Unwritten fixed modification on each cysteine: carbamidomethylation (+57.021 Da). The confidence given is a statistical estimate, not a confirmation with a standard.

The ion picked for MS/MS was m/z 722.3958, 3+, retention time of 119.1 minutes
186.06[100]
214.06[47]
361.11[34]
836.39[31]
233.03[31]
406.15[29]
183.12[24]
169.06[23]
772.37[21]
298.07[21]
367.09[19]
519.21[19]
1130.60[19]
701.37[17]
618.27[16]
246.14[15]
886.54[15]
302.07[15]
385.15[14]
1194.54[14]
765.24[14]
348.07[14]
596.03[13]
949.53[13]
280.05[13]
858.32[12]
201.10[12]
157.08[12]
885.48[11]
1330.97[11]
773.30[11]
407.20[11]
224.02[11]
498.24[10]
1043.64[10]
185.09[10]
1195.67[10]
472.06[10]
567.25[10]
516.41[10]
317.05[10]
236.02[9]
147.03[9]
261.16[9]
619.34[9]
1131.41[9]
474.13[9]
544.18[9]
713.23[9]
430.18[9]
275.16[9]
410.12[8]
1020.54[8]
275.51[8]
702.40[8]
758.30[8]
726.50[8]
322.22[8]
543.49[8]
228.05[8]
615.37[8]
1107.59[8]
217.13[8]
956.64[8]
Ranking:
- NVFISPLSISSALAM[Oxidation]VLMGAK: 0.50
- NVFISPLSLSSALAM[Oxidation]VLMGAK: 0.50
Leucine and isoleucine cannot be told apart here.
Peaks accounted for for the first candidate:
186.06[100] = a2
214.06[47] = b2
361.11[34] = b3
836.39[31] = y8
233.03[31] = ?
406.15[29] = y4
183.12[24] = ?
169.06[23] = ?
772.37[21] = ?
298.07[21] = ?
367.09[19] = ?
519.21[19] = y5
1130.60[19] = ?
701.37[17] = b14^2
618.27[16] = y6
246.14[15] = ?
886.54[15] = ?
302.07[15] = ?
385.15[14] = ?
1194.54[14] = y12
765.24[14] = y7
348.07[14] = ?
596.03[13] = ?
949.53[13] = y9
280.05[13] = ?
858.32[12] = b8
201.10[12] = y2-NH3
157.08[12] = ?
885.48[11] = ?
1330.97[11] = ?
773.30[11] = ?
407.20[11] = y4+i
224.02[11] = ?
498.24[10] = ?
1043.64[10] = ?
185.09[10] = ?
1195.67[10] = y12+i
472.06[10] = ?
567.25[10] = ?
516.41[10] = ?
317.05[10] = ?
236.02[9] = ?
147.03[9] = y1
261.16[9] = ?
619.34[9] = ?
1131.41[9] = ?
474.13[9] = b4
544.18[9] = b5-NH3
713.23[9] = ?
430.18[9] = ?
275.16[9] = y3
410.12[8] = ?
1020.54[8] = y10
275.51[8] = ?
702.40[8] = ?
758.30[8] = ?
726.50[8] = ?
322.22[8] = ?
543.49[8] = ?
228.05[8] = ?
615.37[8] = ?
1107.59[8] = y11
217.13[8] = ?
956.64[8] = ?

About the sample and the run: The proteins had been digested by trypsin. Tandem mass spectra were obtained by HCD. The fragment scans are low resolution (about ±0.5 m/z).